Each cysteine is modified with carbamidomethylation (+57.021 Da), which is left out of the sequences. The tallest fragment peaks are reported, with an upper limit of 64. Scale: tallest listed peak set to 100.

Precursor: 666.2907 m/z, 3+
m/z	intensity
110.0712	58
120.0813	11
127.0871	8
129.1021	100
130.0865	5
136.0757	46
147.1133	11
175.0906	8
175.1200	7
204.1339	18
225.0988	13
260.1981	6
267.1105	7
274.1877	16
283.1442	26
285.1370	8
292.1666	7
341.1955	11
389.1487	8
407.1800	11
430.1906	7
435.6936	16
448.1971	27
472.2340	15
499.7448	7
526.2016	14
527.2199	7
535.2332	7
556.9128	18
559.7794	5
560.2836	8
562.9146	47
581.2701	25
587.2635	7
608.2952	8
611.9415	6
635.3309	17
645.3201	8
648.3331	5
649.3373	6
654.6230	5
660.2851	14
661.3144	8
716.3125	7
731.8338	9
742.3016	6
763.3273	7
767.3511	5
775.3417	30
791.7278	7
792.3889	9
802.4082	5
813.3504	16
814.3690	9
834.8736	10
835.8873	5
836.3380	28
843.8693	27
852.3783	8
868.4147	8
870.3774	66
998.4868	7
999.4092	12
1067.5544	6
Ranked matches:
- YFHSWDYKGPEDMHGK, very high
Formula: C92H121N23O26S; Precursor mass error: -3.6 ppm; Intensity explained: 77%; Bond coverage: 14 of 15; Stretches of unproven order: W5-D6
Matched peaks: y1-H2O = 129.1021 | y8 = 870.3774 | Imm-H = 110.0712 | y14+++ = 562.9146 | Imm-Y = 136.0757 | y13++ = 775.3417 | b6 = 836.3380 | y14++ = 843.8693 | b3 = 448.1971 | a2 = 283.1442 | y10++ = 581.2701 | y2 = 204.1339 | y7 = 813.3504 | y8++ = 435.6936 | y4 = 472.2340 | precursor-H2O+++ = 660.2851 | internal HS = 225.0988 | b7 = 999.4092 | y1 = 147.1133 | Imm-F = 120.0813 | y3 = 341.1955 | y7++ = 407.1800 | y14-H2O++ = 834.8736 | y12++ = 731.8338 | internal FH = 285.1370 | internal SWD = 389.1487 | y8-H2O = 852.3783 | y6 = 716.3125 | y9++ = 499.7448 | b3-H2O = 430.1906 | b4 = 535.2332 | internal YK = 292.1666 | y9 = 998.4868 | b12++ = 763.3273 | y5 = 587.2635 | y15+++ = 611.9415 | y1-NH3 = 130.0865

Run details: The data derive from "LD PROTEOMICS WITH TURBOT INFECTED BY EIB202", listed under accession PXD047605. The sample is from Scophthalmus maximus. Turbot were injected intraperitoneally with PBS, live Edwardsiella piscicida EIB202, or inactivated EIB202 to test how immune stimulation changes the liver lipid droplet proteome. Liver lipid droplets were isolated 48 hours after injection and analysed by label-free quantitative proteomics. Liver homogenised in sucrose buffer, lipid droplets purified by ultracentrifugation and washing, proteins extracted; 4D label-free LC-MS/MS on Q Exactive HF. Conditions of this sample: material: liver lipid droplets; time: 48 hours post-injection; treatment: PBS injection (control). Cleavage enzyme: trypsin. Precursors were fragmented using HCD; instrument: Q Exactive HF.